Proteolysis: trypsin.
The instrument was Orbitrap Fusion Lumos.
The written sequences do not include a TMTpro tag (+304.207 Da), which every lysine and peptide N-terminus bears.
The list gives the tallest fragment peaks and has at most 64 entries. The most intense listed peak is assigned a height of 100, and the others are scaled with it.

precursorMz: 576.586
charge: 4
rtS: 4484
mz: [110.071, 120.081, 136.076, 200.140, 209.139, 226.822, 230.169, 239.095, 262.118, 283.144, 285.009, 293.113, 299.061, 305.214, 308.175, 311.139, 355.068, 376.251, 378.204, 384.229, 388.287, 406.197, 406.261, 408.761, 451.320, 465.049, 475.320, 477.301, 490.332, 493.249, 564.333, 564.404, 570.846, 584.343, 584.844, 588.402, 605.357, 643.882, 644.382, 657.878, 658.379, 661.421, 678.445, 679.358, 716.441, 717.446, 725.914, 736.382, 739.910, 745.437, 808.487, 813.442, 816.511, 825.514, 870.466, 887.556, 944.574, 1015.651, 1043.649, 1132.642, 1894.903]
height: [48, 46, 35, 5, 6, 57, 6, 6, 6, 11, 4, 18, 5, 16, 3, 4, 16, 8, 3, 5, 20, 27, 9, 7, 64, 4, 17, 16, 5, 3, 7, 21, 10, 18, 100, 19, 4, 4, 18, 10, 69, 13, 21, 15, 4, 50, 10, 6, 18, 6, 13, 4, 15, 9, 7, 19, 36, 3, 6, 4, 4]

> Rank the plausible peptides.
TASN(deam)GKFYFNLK
Confidence in the match: very high
Other candidates: -

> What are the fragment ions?
120.081 = imm(F) | 136.076 = imm(Y) | 262.118 = internal FN | 283.144 = internal FY-CO | 305.214 = tag ion | 311.139 = internal FY | 406.261 = b1 | 451.320 = y1 | 477.301 = b2 | 490.332 = internal GK | 564.333 = b3 | 564.404 = y2 | 584.844 = b6 2+ | 605.357 = internal N(deam)GK | 658.379 = b7 2+ | 661.421 = y3-NH3 | 678.445 = y3 | 679.358 = b4 | 736.382 = b5 | 739.910 = b8 2+ | 808.487 = y4-NH3 | 813.442 = b9 2+ | 825.514 = y4 | 870.466 = b10 2+